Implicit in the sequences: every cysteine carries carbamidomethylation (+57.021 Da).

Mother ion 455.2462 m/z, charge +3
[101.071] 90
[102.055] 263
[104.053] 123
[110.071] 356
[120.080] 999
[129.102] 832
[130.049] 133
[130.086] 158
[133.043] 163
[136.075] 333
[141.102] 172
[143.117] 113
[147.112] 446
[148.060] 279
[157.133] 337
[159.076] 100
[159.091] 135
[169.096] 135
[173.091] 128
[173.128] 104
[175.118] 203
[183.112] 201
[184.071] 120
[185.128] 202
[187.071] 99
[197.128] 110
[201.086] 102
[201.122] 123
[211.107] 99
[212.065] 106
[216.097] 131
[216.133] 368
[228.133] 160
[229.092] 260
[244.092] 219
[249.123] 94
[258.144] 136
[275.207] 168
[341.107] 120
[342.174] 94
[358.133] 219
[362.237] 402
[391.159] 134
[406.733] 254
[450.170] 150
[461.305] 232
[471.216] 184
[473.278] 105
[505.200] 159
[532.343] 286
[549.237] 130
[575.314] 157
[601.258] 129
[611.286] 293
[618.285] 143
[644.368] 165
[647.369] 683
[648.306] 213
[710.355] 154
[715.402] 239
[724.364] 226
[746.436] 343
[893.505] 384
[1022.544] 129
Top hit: INNEFVDAVSKK
How sure: 0.99
PTMs: none
Formula: C60H98N16O20
Share of listed intensity explained: 48%
From protein: Retinal dehydrogenase 1-like (LOC116289168, A0A6P8HH62)
Observed mass: 1362.717 Da
Termini: one end was not made by the enzyme
Peak identities: 102.055 [imm(E)] | 120.080 [imm(F)] | 129.102 [y1-H2O] | 130.086 [y1-NH3] | 147.112 [y1] | 211.107 [b2-NH3] | 228.133 [b2] | 258.144 [int. AVS] | 275.207 [y2] | 342.174 [b3] | 358.133 [int. NNE] | 362.237 [y3] | 391.159 [int. NEF] | 461.305 [y4] | 471.216 [b4] | 505.200 [int. NNEF] | 532.343 [y5] | 601.258 [b5-NH3] | 618.285 [b5] | 647.369 [y6] | 746.436 [y7] | 893.505 [y8] | 1022.544 [y9]

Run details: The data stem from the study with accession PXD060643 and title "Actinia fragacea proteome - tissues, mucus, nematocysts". The sample was sourced from Actinia fragacea. Recorded for this sample: extract: SDT buffer protein extract, trypsin digest. Protein digestion was performed with trypsin. Tandem mass spectra were obtained on Q Exactive HF.